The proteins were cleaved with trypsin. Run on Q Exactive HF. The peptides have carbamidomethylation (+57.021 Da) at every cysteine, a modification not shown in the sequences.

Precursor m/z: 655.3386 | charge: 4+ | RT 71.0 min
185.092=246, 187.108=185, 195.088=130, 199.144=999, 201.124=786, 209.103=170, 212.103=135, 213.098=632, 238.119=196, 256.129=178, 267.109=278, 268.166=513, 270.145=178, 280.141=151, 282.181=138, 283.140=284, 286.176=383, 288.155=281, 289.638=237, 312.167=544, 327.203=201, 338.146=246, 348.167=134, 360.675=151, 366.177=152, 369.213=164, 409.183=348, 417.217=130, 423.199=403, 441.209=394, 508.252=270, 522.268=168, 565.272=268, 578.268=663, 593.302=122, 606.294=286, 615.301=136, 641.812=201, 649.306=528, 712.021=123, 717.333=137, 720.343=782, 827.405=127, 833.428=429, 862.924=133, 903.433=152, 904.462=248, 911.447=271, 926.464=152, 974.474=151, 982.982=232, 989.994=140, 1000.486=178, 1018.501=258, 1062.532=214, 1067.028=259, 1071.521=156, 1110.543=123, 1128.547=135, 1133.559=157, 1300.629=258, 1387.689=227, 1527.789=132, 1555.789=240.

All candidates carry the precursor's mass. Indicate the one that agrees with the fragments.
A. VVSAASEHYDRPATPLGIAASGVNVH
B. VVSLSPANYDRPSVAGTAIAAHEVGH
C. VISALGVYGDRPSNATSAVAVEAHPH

B fits best.

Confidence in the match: very high
Interpreted peaks: 199.144 is b2, 201.124 is int SL, 720.343 is y7, 578.268 is y5, 213.098 is y2, 312.167 is y3, 649.306 is y6, 268.166 is b3-H2O, 833.428 is y8, 423.199 is y4-H2O, 441.209 is y4, 286.176 is b3, 409.183 is int AAHE, 283.140 is int PAN, 288.155 is int SLS, 267.109 is int HE, 1067.028 is y21++, 1018.501 is y20++, 904.462 is y9, 185.092 is int SP, 338.146 is int AHE, 1555.789 is y16-NH3, 289.638 is y5++, 982.982 is y19++, 1062.532 is y11, 327.203 is int AIAA, 238.119 is int SPA-H2O, 187.108 is int VS, 270.145 is int SLS-H2O, 256.129 is int SPA, 209.103 is int AH, 369.213 is int LSPA, 366.177 is int HEV, 360.675 is y7++, 974.474 is y19-NH3++, 280.141 is int AAH, 717.333 is int PANYDR, 212.103 is y4-H2O++, 348.167 is int HEV-H2O, 195.088 is y2-H2O, 417.217 is y8++, 1110.543 is y22++, 593.302 is b11-NH3++